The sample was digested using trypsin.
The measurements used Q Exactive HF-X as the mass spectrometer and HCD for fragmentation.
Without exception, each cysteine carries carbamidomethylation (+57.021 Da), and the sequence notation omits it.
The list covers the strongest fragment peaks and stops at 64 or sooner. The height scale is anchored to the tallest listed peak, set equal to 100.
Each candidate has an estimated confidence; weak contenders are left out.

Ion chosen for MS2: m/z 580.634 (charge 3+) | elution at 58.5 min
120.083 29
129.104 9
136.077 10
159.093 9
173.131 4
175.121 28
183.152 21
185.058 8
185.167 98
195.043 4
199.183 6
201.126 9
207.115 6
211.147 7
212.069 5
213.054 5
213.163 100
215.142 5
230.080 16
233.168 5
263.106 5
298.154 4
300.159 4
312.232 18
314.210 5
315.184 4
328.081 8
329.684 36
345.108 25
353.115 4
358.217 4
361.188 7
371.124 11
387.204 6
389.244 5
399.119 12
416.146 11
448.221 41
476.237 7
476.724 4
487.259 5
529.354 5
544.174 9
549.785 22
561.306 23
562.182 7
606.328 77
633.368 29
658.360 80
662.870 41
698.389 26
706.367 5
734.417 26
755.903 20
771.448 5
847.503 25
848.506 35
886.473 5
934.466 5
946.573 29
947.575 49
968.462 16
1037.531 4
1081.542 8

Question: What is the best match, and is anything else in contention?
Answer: {"DNDAIIFFNFRPDR": "90%"}

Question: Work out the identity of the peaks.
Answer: y1 +R = 175.121, y3 +PD = 387.204, y8++ = 549.785, y9++ +I = 606.328, y10++ +I = 662.870, y11++ +A = 698.389, y12++ +D = 755.903, b2 +DN = 230.080, b3 +D = 345.108, b4 +A = 416.146, y7-NH3 = 934.466, y8-NH3 = 1081.542, b2-H2O = 212.069, b2-NH3 = 213.054, b3-NH3 = 328.081, b4-NH3 = 399.119, internal-DAI = 300.159, imm. F = 120.083
Probable second peptide in the scan: WKYDLFDLPISGER (3+, m/z 580.31): b2 = 315.184, y3 = 361.188, y4 = 448.221, y5 = 561.306, y6 = 658.360, b5 = 706.367, y7 = 771.448, y8 = 886.473, b7 = 968.462